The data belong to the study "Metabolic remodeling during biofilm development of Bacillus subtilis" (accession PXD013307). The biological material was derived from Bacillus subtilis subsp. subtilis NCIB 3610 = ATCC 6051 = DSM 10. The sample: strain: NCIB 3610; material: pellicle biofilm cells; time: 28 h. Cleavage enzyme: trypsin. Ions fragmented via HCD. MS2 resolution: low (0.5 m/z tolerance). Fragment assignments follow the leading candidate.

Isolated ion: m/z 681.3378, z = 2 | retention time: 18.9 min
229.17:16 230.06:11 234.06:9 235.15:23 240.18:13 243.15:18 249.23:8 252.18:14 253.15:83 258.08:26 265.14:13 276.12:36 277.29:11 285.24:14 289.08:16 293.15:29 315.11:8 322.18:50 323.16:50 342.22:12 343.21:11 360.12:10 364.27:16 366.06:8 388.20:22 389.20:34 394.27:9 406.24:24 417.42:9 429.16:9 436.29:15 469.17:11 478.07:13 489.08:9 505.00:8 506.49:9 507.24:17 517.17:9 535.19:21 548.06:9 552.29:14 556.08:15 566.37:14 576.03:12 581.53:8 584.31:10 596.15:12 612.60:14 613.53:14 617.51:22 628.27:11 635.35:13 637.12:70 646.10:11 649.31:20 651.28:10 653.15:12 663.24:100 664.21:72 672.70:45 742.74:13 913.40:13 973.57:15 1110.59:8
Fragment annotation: 234.06: b3-18 | 252.18: b3 | 289.08: y2 | 389.20: b4 | 556.08: y10^2+ | 584.31: y11^2+ | 672.70: p-18^2+ | 973.57: y9 | 1110.59: y10
Assignment: HGGHGTNIGIENR (prob. 90%)
PTMs: none
Monoisotopic mass: 1360.6596 Da
Share of listed intensity explained: 13%
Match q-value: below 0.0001
Protein's organism: Bacillus subtilis
Precursor neutral mass: 1360.661 Da
Order taken from the database: H1-G2, G5-E11, N12-R13